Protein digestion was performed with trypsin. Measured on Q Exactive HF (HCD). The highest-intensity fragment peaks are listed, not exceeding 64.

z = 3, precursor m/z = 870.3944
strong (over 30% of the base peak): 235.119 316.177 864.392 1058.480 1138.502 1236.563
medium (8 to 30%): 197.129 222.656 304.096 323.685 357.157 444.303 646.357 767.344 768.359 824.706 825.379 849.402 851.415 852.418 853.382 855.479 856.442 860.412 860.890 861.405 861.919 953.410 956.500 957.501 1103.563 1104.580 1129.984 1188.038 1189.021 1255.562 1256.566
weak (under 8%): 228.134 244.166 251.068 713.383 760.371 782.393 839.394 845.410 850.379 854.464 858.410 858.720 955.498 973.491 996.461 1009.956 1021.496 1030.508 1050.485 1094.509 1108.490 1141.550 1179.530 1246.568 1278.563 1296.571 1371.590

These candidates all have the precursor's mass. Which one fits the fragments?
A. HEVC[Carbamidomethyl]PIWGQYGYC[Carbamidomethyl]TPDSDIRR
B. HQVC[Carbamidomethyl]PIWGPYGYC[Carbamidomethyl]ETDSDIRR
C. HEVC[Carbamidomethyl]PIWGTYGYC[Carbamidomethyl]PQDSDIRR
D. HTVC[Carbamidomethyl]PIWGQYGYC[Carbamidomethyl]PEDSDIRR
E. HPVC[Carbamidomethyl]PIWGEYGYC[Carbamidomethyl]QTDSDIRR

E
How many b and y ions match? 5 for A, 6 for B, 5 for C, 5 for D and 13 for E.

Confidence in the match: 0.99
Interpreted peaks:
int PV	197.13
y3^2	222.66
b2	235.12
b3-H2O	316.18
y5^2	323.69
int PVC[Carbamidomethyl]	357.16
y3	444.30
y5	646.36
y12^2	767.34
y20^3	824.71
y7-NH3	845.41
precursor-H2O^3	864.39
y15^2	953.41
y16^2	1009.96
y17^2	1058.48
y18-NH3^2	1129.98
y18^2	1138.50
y19-NH3^2	1179.53
y19^2	1188.04
y20^2	1236.56
b11-H2O	1278.56
b11	1296.57